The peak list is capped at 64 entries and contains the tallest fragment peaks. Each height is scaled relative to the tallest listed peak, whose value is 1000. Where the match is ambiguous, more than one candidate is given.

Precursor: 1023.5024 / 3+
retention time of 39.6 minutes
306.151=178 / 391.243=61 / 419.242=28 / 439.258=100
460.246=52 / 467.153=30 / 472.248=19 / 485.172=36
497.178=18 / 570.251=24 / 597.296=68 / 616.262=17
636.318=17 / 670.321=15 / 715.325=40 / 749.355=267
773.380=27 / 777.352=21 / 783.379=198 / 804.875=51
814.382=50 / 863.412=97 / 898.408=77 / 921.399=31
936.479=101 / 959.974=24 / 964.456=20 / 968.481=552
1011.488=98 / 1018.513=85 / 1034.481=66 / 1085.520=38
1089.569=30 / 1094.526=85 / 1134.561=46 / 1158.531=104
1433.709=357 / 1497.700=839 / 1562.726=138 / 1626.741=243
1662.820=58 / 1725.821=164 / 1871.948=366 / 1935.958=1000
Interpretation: YAAIS[+27.9949]QDSGLVPIVEPEIM[+15.9949]LDGEHGIDR
Match confidence: very low, 35%
Assignments:
306.151=178 "unassigned" / 391.243=61 "unassigned" / 419.242=28 "unassigned" / 439.258=100 "PIVE internal"
460.246=52 "y4" / 467.153=30 "unassigned" / 472.248=19 "unassigned" / 485.172=36 "unassigned"
497.178=18 "unassigned" / 570.251=24 "unassigned" / 597.296=68 "unassigned" / 616.262=17 "unassigned"
636.318=17 "y11^2+" / 670.321=15 "unassigned" / 715.325=40 "unassigned" / 749.355=267 "y13^2+"
773.380=27 "unassigned" / 777.352=21 "b7" / 783.379=198 "y7" / 804.875=51 "y14-H2O^2+"
814.382=50 "unassigned" / 863.412=97 "y15^2+" / 898.408=77 "y8" / 921.399=31 "b9"
936.479=101 "y17-CH4SO^2+" / 959.974=24 "y17-NH3^2+" / 964.456=20 "unassigned" / 968.481=552 "y17^2+"
1011.488=98 "y9" / 1018.513=85 "unassigned" / 1034.481=66 "b10" / 1085.520=38 "unassigned"
1089.569=30 "unassigned" / 1094.526=85 "y10-CH4SO" / 1134.561=46 "unassigned" / 1158.531=104 "y10"
1433.709=357 "y13-CH4SO" / 1497.700=839 "y13" / 1562.726=138 "unassigned" / 1626.741=243 "y14"
1662.820=58 "unassigned" / 1725.821=164 "y15" / 1871.948=366 "y17-CH4SO" / 1935.958=1000 "y17"

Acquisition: Source species: Arabidopsis thaliana. The sample: strain: Col-0; time: 2.5 weeks growth; medium: soil, 16 hour photoperiod. Protease for the digest: trypsin. Tandem mass spectra were obtained on Q Exactive.